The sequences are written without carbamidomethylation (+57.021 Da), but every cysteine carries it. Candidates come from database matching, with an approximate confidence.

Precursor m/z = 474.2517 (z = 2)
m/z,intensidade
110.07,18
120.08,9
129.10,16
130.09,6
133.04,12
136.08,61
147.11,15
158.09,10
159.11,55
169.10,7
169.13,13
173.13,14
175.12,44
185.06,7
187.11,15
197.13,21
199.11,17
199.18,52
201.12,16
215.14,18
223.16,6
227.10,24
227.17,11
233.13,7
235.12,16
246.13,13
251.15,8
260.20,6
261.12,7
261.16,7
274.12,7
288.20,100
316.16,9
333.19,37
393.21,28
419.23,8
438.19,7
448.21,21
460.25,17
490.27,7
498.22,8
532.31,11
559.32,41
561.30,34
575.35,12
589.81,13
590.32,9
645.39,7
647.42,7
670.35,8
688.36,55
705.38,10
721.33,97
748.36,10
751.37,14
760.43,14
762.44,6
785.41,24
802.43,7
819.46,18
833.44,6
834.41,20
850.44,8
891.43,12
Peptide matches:
1. LLCLDGTR, probability 0.99
Monoisotopic mass: 946.4906 Da | Error: -1.8 ppm | Cleavages seen: 6 of 7 | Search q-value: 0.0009 | Residues the ladder does not order: G6-T7
Annotation:
175.12	y(1)+
333.19	y(3)+
448.21	y(4)+
561.30	y(5)+
721.33	y(6)+
834.41	y(7)+
227.17	b(2)+
158.09	y(1)-NH3+
316.16	y(3)-NH3+
199.18	a(2)+
133.04	imm C(cam)
Another precursor seems to contribute: YPEVGDLR (2+, m/z 474.74): b(2)+ 261.12, y(2)+ 288.20, y(4)+ 460.25, y(5)+ 559.32, y(6)+ 688.36, y(7)+ 785.41

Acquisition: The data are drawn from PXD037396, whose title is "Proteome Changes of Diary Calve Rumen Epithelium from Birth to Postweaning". The sample originates from Bos taurus. Conditions of this sample: strain: Holstein; material: rumen epithelium. Digestion was done with trypsin. Run on Q Exactive HF, fragmented with HCD.